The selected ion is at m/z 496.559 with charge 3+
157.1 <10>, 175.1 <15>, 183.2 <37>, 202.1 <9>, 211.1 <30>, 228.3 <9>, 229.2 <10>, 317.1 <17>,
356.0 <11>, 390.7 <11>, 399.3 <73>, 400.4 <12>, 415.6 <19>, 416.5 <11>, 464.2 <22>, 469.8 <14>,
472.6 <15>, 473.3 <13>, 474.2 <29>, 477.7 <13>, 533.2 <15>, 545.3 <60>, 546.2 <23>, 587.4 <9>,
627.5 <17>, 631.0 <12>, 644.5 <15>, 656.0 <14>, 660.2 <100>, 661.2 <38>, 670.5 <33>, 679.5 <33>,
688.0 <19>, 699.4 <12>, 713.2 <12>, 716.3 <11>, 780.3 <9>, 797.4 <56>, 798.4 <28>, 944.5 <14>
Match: LNSDNFHDANANR (confidence 99%)
Calculated monoisotopic mass: 1486.6549 Da; Share of listed intensity explained: 60%; Taxon: Homo sapiens; Neutral mass: 1486.655 Da; Stretches of unproven order: D4-N5, N10-N12
Ion assignments:
  175.1 y1
  474.2 y4
  545.3 y5
  660.2 y6
  797.4 y7
  399.3 y7++
  944.5 y8
  587.4 y10++
  631.0 y11++
  688.0 y12++
  228.3 b2
  157.1 y1-H2O
  780.3 y7-NH3
  211.1 b2-NH3
  472.6 y8++ or b8++
  546.2 y5 isotope
  661.2 y6 isotope
  798.4 y7 isotope

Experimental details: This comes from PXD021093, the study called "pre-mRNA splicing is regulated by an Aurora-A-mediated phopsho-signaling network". The material is from Homo sapiens. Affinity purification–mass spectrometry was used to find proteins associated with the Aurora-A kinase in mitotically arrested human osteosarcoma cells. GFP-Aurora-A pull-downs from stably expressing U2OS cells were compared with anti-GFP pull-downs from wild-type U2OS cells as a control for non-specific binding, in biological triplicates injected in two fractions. Conditions of this sample: strain: U2OS; material: whole cell extract; treatment: paclitaxel (mitotic arrest); dose: 1 µg/ml; time: 18 h; extract: anti-GFP affinity purification, on-bead digest. enzyme=trypsin. Spectra from Orbitrap Fusion. Fragment tolerance: 0.5 m/z.